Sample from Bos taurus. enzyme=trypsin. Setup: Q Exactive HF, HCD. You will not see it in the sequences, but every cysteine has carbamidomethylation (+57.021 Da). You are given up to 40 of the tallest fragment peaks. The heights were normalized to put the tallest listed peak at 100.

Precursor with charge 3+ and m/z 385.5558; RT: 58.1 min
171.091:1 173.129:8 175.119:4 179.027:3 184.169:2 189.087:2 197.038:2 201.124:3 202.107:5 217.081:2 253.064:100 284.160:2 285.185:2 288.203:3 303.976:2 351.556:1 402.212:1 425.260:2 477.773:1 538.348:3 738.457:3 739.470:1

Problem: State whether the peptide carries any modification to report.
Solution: No modification to report.

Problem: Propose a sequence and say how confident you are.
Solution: {"TVSESLLHLR": "very strong"}

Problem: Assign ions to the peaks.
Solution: {"173.129": "a2", "175.119": "y1", "738.457": "y6", "201.124": "b2", "538.348": "y4", "288.203": "y2", "425.260": "y3", "477.773": "y8^2+"}

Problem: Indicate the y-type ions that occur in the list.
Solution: y1, y2, y3, y4, y6 and y8.